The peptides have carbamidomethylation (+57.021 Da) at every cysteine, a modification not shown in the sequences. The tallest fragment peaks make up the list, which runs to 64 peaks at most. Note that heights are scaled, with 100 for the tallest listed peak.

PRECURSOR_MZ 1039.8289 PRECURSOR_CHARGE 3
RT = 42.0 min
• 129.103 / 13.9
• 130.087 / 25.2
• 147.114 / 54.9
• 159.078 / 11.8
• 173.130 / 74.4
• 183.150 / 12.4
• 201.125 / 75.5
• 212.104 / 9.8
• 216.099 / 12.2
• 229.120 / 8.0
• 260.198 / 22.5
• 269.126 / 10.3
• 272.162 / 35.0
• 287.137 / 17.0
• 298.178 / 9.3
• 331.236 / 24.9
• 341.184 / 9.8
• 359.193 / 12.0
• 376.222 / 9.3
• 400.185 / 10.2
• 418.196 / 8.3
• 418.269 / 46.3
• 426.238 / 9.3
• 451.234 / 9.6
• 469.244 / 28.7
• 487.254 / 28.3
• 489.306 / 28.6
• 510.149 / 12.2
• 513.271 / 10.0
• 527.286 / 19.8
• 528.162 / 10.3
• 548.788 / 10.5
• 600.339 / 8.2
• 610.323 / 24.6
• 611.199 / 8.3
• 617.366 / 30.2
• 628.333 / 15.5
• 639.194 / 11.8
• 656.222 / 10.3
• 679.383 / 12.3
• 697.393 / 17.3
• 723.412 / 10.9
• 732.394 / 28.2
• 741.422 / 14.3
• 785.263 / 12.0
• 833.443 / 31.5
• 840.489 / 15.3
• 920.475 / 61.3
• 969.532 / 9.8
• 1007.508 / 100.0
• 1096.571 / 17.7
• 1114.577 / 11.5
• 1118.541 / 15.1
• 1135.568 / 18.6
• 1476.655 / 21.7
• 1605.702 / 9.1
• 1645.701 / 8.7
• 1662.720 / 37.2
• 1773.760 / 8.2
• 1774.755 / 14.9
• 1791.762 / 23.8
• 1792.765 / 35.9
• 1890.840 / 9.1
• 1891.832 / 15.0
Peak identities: 147.114 y(1), 260.198 y(2), 331.236 y(3), 418.269 y(4), 489.306 y(5), 617.366 y(6), 732.394 y(7), 833.443 y(8), 920.475 y(9), 1007.508 y(10), 1135.568 y(11), 1476.655 y(14), 1605.702 y(15), 1662.720 y(16), 1791.762 y(17), 1890.840 y(18), 201.125 b(2), 272.162 b(3), 359.193 b(4), 487.254 b(5), 697.393 b(7), 1114.577 b(11), 129.103 y(1)-H2O, 130.087 y(1)-NH3, 600.339 y(6)-NH3, 1118.541 y(11)-NH3, 1645.701 y(16)-NH3, 1773.760 y(17)-H2O, 341.184 b(4)-H2O, 469.244 b(5)-H2O, 679.383 b(7)-H2O, 1096.571 b(11)-H2O, 173.130 a(2), 159.078 int(AS), 216.099 int(SQ), 229.120 int(VE), 269.126 int(ASQ-H2O), 287.137 int(ASQ), 298.178 int(PIS), 418.196 int(STQT), 426.238 int(SQPI), 527.286 int(PISTQ), 628.333 int(PISTQT), 1774.755 y(17)-H2O iso1, 1792.765 y(17) iso1, 1891.832 y(18) iso1
Candidate peptides:
- TVASQPISTQTLVEGEN(-17.03)DEQSSTDQASAIK (70%)

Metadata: Enzymatic digestion was performed using trypsin. Data were collected with HCD fragmentation on Orbitrap Exploris 480.